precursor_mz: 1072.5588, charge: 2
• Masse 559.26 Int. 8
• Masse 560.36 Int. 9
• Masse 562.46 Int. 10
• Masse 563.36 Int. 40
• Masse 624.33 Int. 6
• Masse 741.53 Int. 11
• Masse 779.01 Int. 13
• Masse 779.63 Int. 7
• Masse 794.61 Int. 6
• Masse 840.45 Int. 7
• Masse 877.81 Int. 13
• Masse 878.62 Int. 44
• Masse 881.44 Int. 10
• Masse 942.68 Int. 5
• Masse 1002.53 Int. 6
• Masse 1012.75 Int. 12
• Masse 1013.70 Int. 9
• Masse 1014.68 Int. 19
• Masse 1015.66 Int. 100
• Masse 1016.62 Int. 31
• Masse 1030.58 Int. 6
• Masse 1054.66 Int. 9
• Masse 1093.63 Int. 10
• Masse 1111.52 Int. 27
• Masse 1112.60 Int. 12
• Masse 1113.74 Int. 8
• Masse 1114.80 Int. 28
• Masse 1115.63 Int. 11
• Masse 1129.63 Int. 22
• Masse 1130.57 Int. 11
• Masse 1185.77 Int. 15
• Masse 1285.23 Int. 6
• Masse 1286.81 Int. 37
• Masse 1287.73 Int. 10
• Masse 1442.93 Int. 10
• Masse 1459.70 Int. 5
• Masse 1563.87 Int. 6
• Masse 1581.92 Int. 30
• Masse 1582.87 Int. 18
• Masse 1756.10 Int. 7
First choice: ETSAPSEGVTAVPLEIPPSPR[Label:13C(6)15N(4)]
Estimated probability: 90%
Modified residues: a heavy SILAC label on R21
Molecular formula: C87[13C]6H152N20[15N]4O33
Share of listed intensity explained: 75%
Backbone bonds with an ion: 7 of 20
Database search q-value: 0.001
Source protein: Nascent polypeptide-associated complex subunit alpha, muscle-specific form (Naca, P70670)
Position in protein: 1333-1353
Taxon: Mus musculus
Measured neutral mass: 2143.103 Da
Order taken from the database: E1-A4, P5-E7, G8-V9, P13-I16, P17-R21
Peaks accounted for: 563.36 is y5, 741.53 is b8-H2O, 840.45 is b9-H2O, 878.62 is y17(2+), 1002.53 is a11, 1015.66 is y9, 1016.62 is y9 iso1, 1030.58 is b11, 1111.52 is b12-H2O, 1112.60 is b12-H2O iso1, 1114.80 is y10, 1115.63 is y10 iso1, 1129.63 is b12, 1130.57 is b12 iso1, 1185.77 is y11, 1286.81 is y12, 1287.73 is y12 iso1, 1442.93 is y14, 1563.87 is b16-H2O, 1581.92 is b16, 1582.87 is b16 iso1, 1756.10 is y17

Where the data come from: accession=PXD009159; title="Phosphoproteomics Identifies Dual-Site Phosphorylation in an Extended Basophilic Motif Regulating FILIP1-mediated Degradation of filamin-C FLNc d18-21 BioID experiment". Sampled organism(s): Mus musculus. The study asks which proteins lie close to the filamin-C (FLNc) Ig-like domains 18-21, including its unique insert, in contracting mouse myotubes, using quantitative BioID. SILAC-labelled C2 myotubes expressing BirA* alone, BirA*-FLNc d18-21 with biotin, or BirA*-FLNc d18-21 without biotin were mixed 1:1:1 before streptavidin pull-down. Sample conditions: strain: C2; material: myotubes; treatment: electrical pulse stimulation 4 h; time: differentiation day 4; extract: streptavidin pull-down of biotinylated proteins; mixed conditions: BirA* control, BirA*-FLNc d18-21 with biotin, BirA*-FLNc d18-21 without biotin. The enzyme used for digestion was trypsin. Instrument of acquisition: LTQ Orbitrap Elite. Fragments were measured at unit resolution, so match them within 0.5 m/z.